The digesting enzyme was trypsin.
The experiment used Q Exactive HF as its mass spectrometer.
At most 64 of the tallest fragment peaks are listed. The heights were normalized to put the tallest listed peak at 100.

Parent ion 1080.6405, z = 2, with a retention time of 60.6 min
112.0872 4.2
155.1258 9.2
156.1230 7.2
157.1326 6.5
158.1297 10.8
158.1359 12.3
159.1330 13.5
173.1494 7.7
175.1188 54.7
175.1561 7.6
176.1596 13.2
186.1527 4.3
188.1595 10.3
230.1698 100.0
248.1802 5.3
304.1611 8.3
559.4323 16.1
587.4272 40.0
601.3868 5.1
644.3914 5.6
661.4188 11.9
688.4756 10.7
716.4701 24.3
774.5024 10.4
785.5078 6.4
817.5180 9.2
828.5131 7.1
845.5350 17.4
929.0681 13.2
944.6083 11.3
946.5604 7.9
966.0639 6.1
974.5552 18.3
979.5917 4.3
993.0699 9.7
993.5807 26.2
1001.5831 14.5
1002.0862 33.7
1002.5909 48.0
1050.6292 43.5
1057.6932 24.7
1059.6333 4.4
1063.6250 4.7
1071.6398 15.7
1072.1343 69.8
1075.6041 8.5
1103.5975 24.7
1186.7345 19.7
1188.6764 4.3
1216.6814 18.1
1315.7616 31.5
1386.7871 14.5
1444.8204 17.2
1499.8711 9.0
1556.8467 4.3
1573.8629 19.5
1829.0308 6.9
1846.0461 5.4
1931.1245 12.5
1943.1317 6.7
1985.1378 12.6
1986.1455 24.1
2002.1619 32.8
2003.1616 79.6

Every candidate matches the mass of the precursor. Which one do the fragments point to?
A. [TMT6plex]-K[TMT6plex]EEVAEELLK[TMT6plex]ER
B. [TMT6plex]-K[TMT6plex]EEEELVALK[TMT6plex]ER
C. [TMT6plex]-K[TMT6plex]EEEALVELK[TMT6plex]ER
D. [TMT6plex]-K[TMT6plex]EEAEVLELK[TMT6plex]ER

[TMT6plex]-K[TMT6plex]EEEELVALK[TMT6plex]ER, listed as B.

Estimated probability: 99%
Annotation: 112.09: imm(R-17), 175.12: y1, 230.17: tag ion, 304.16: y2, 559.43: a1, 587.43: b1, 644.39: y3-17, 661.42: y3, 688.48: a2, 716.47: b2, 774.50: y4, 817.52: a3, 828.51: y5-17, 845.54: y5, 929.07: b10^2, 944.61: y6, 946.56: a4, 974.56: b4, 993.58: b11^2, 1057.69: y7, 1071.64: prec-18^2, 1072.13: prec-17^2, 1075.60: a5, 1103.60: b5, 1186.73: y8, 1216.68: b6, 1315.76: b7, 1386.79: b8, 1444.82: y10, 1499.87: b9, 1556.85: y11-17, 1573.86: y11